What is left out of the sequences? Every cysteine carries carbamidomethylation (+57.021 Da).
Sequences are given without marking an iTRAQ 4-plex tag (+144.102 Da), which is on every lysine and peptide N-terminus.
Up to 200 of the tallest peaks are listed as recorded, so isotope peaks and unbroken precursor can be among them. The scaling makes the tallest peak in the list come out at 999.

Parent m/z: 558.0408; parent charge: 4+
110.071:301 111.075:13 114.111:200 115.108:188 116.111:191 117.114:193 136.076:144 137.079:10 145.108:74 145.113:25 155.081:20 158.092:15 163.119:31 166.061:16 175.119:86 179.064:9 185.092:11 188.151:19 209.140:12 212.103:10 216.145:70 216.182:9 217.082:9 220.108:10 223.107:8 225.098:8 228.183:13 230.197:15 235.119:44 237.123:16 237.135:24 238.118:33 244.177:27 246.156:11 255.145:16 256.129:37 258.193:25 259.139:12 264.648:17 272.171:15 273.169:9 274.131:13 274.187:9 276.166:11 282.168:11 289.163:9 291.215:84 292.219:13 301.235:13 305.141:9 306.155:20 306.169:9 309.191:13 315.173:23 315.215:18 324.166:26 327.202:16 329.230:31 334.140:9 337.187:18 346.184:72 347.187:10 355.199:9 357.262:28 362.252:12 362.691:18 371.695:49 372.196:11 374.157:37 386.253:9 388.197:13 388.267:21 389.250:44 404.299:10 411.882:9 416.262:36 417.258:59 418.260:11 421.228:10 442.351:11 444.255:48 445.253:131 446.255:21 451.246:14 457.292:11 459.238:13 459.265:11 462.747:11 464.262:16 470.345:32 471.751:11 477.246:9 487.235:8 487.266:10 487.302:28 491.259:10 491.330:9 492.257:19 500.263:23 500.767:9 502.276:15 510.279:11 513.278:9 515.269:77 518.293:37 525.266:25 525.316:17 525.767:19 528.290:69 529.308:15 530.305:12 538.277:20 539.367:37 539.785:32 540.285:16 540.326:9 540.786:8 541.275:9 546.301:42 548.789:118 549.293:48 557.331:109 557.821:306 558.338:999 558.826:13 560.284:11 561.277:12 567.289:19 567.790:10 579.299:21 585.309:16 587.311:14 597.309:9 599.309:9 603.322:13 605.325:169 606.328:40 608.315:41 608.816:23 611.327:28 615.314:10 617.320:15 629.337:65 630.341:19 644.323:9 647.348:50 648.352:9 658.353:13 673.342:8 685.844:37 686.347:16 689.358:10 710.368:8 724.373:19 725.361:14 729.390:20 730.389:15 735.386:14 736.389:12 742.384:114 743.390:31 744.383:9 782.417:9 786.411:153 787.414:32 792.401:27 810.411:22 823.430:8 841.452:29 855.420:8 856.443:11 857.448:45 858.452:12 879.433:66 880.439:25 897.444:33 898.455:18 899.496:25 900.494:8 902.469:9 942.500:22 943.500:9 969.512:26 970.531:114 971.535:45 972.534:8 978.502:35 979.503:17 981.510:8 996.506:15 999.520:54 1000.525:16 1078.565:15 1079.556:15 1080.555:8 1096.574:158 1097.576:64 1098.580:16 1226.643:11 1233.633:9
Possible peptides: {"GSGVTTYSVHPGTVHSELTR": "near certain"}
Mods: only the fixed ones
Elemental formula: C93[13C]3H153N28[15N]O32
Monoisotopic mass: 2228.1307 Da
Precursor error: +1.5 ppm
Share of listed intensity explained: 53%
Bond coverage: 18 of 19
Precursor neutral mass: 2228.134 Da
Order not fixed by the main ion series: G1-S2
Peak labels:
110.071,imm H
111.075,imm H 13C
114.111,tag reporter
115.108,tag reporter
116.111,tag reporter
117.114,tag reporter
136.076,imm Y
137.079,imm Y 13C
145.108,tag ion
155.081,PG internal
158.092,y1-NH3
175.119,y1
209.140,VH-CO internal
217.082,SE internal
225.098,HS internal
235.119,HP internal
237.135,VH internal
238.118,PGT-H2O internal
256.129,PGT internal
259.139,y2-NH3
276.166,y2
289.163,b2
306.155,SVH-H2O internal
324.166,SVH internal
346.184,b3
347.187,b3 13C
355.199,PGTV internal
362.691,y6-H2O²⁺
371.695,y6²⁺
372.196,y6²⁺ 13C
389.250,y3
411.882,y11³⁺
417.258,a4
418.260,a4 13C
421.228,y7²⁺
445.253,b4
446.255,b4 13C
462.747,y8-H2O²⁺
471.751,y8²⁺
491.259,y9-H2O²⁺
492.257,PGTVH internal
500.263,y9²⁺
500.767,y9²⁺ 13C
518.293,y4
528.290,b5-H2O
539.785,y10-H2O²⁺
540.285,y10-H2O²⁺ 13C
540.786,y10-H2O²⁺ 13C2
546.301,b5
548.789,y10²⁺
549.293,y10²⁺ 13C
567.289,b10²⁺
567.790,b10²⁺ 13C
587.311,y5-H2O
605.325,y5
606.328,y5 13C
608.315,y11-H2O²⁺
608.816,y11-H2O²⁺ 13C
617.320,y11²⁺
629.337,b6-H2O
630.341,b6-H2O 13C
644.323,b12²⁺
647.348,b6
648.352,b6 13C
685.844,b13-H2O²⁺
686.347,b13-H2O²⁺ 13C
710.368,y13²⁺
724.373,y6-H2O
725.361,y6-NH3
742.384,y6
743.390,y6 13C
744.383,b14²⁺
782.417,a7
792.401,b7-H2O
810.411,b7
841.452,y7
879.433,b8-H2O
880.439,b8-H2O 13C
897.444,b8
898.455,b8 13C
942.500,y8
943.500,y8 13C
978.502,b9-H2O
979.503,b9-H2O 13C
981.510,y9-H2O
996.506,b9
999.520,y9
1000.525,y9 13C
1078.565,y10-H2O
1096.574,y10
1097.576,y10 13C
1098.580,y10 13C2
1233.633,y11

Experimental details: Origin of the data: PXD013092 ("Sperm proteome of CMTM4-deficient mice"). Source organism: Mus musculus. Experimental condition: material: sperm; itraq mix: Cmtm4 knockout and wild type. Proteolysis was carried out with trypsin. The instrument in this experiment was Q Exactive.